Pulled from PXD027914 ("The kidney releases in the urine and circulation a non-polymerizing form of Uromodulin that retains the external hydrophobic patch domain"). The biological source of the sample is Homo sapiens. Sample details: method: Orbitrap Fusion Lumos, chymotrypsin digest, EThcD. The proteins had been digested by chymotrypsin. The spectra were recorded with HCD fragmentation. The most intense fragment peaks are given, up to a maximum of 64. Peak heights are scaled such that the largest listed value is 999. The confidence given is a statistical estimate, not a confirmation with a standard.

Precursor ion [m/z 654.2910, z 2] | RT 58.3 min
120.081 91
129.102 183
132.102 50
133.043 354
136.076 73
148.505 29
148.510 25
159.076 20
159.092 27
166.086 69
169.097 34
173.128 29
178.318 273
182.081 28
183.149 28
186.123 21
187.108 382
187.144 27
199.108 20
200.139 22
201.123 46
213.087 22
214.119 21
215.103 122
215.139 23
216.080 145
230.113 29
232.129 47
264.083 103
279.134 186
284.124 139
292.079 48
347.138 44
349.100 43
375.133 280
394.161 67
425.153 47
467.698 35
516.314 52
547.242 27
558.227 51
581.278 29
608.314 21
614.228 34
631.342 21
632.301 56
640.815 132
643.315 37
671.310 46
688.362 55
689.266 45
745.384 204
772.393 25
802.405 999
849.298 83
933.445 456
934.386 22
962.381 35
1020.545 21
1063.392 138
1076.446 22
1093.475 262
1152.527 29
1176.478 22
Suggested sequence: DVC(+57.02)MGGGDRDIL 0.99
Mods: carbamidomethylation on C3
Formula: C51H86N16O20S2
Bonds covered: 9 of 11
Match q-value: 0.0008
Protein: IgGFc-binding protein (FCGBP, Q9Y6R7)
Protein's organism: Homo sapiens
Fragment matches:
mz,ion
132.102,y1
133.043,immonium C(cam)
187.108,a2
215.103,b2
264.083,internal C(+57.02)M-CO
292.079,internal C(+57.02)M
347.138,a3
349.100,internal C(+57.02)MG
375.133,b3
516.314,y4
547.242,y10^2
631.342,y5
688.362,y6
745.384,y7
802.405,y8
933.445,y9
1063.392,b10
1076.446,y10-NH3
1093.475,y10
1176.478,b11